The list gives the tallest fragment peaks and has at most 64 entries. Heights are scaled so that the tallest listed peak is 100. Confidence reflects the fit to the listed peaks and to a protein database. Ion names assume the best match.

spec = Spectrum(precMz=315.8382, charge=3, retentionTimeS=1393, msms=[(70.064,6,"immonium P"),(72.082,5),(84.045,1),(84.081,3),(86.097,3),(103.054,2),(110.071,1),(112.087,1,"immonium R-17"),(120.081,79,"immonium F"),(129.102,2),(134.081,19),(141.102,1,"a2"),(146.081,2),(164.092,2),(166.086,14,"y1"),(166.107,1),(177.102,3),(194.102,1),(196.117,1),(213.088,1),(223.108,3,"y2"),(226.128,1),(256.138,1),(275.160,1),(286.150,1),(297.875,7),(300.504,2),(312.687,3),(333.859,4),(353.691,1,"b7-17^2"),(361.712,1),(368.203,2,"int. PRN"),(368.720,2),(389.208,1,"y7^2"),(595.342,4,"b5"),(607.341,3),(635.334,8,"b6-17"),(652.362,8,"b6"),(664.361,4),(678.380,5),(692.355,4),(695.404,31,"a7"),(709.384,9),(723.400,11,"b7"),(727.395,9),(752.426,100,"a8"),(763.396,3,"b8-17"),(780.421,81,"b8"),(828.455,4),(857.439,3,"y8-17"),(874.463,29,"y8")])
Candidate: APRNRGAGF (very high)
Chemical formula: C40H64N16O11; Theoretical neutral mass: 944.4940 Da; Precursor mass error: -1.3 ppm; Intensity explained: 78%; Bonds covered: 6 of 8; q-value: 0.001; Precursor neutral mass: 944.493 Da; Order not fixed by the main ion series: R3-R5

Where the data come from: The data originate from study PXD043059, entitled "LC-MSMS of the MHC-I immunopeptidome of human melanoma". Sample source (organism): Homo sapiens. Conditions of this sample: extract: MHC class I immunoprecipitated peptides. Digestion enzyme: none used. Measured on orbitrap.